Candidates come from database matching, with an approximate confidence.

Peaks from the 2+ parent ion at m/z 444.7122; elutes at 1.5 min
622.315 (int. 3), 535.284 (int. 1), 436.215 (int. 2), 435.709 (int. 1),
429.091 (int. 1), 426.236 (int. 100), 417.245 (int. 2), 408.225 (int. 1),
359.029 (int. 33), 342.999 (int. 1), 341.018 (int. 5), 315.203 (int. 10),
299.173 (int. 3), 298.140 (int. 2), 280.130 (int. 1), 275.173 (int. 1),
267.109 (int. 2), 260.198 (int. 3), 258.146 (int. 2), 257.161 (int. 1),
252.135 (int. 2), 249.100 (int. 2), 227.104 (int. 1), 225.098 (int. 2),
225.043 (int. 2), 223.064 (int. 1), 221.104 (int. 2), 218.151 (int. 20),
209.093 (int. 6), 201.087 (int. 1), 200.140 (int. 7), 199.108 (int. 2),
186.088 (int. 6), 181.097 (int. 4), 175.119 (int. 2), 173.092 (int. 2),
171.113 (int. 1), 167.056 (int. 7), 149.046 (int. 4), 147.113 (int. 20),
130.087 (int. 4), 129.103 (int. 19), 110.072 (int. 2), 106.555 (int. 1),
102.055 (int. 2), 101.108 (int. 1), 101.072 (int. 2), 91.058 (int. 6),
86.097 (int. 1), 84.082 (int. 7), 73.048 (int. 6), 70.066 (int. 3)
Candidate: EHSVSSSR - 90%
Formula: C34H57N13O15
Calculated mass: 887.4097 Da
Cleavages seen: 4 of 7
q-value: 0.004
Source protein: Zinc finger protein 830 (ZNF830, Q96NB3)
Position in protein: 191-198
Measured neutral mass: 887.410 Da
Annotation:
622.315 (int. 3) y6, 535.284 (int. 1) y5, 436.215 (int. 2) y4, 435.709 (int. 1) prec-H2O++,
429.091 (int. 1) ?, 426.236 (int. 100) ?, 417.245 (int. 2) ?, 408.225 (int. 1) ?,
359.029 (int. 33) ?, 342.999 (int. 1) ?, 341.018 (int. 5) ?, 315.203 (int. 10) ?,
299.173 (int. 3) ?, 298.140 (int. 2) ?, 280.130 (int. 1) ?, 275.173 (int. 1) ?,
267.109 (int. 2) b2, 260.198 (int. 3) ?, 258.146 (int. 2) ?, 257.161 (int. 1) ?,
252.135 (int. 2) ?, 249.100 (int. 2) b2-H2O, 227.104 (int. 1) ?, 225.098 (int. 2) ?,
225.043 (int. 2) ?, 223.064 (int. 1) ?, 221.104 (int. 2) ?, 218.151 (int. 20) ?,
209.093 (int. 6) ?, 201.087 (int. 1) ?, 200.140 (int. 7) ?, 199.108 (int. 2) ?,
186.088 (int. 6) ?, 181.097 (int. 4) ?, 175.119 (int. 2) y1, 173.092 (int. 2) ?,
171.113 (int. 1) ?, 167.056 (int. 7) ?, 149.046 (int. 4) ?, 147.113 (int. 20) ?,
130.087 (int. 4) ?, 129.103 (int. 19) ?, 110.072 (int. 2) Imm-H, 106.555 (int. 1) ?,
102.055 (int. 2) a1, 101.108 (int. 1) ?, 101.072 (int. 2) ?, 91.058 (int. 6) ?,
86.097 (int. 1) ?, 84.082 (int. 7) ?, 73.048 (int. 6) ?, 70.066 (int. 3) ?

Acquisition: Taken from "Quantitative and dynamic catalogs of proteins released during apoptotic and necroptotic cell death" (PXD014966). In terms of species, the sample is from Homo sapiens. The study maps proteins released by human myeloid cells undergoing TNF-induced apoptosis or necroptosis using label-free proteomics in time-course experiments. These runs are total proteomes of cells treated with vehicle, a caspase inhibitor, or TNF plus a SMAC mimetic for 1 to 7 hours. Sample conditions: time: 1 h; method: label-free. The protease here was trypsin. The technique used to fragment the peptides was HCD.